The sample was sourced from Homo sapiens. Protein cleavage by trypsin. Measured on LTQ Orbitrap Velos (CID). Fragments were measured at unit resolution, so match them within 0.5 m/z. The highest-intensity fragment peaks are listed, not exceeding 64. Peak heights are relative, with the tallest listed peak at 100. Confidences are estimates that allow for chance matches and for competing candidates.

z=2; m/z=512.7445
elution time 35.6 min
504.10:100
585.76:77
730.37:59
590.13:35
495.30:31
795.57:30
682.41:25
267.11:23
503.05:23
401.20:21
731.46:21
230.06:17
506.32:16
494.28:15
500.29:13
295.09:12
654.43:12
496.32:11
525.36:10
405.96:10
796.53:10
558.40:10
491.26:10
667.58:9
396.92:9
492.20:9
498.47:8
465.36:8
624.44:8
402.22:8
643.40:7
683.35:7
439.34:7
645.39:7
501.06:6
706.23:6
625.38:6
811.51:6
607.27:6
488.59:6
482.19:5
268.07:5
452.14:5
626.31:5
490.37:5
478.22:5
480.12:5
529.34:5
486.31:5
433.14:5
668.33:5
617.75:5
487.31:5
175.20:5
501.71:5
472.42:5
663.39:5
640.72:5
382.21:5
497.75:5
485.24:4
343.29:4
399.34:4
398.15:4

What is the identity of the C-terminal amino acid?
Arginine, R.

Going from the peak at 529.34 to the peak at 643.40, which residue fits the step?
The gap amounts to 114.06; the matching residue is asparagine (N) at residue mass 114.04.

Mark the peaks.
175.20 (y1 +R), 401.20 (y3 +PE), 529.34 (y4 +Q), 643.40 (y5 +N), 730.37 (y6 +S), 295.09 (b2 +FF), 382.21 (b3 +S), 624.44 (b5 +NQ), 478.22 (b4-H2O), 607.27 (b5-NH3), 267.11 (a2), 504.10 (precursor-H2O²⁺), 402.22 (y3+i), 731.46 (y6+i)

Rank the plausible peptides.
FFSNQPER
Match confidence: firm, 99%

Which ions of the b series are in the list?
b2, b3 and b5.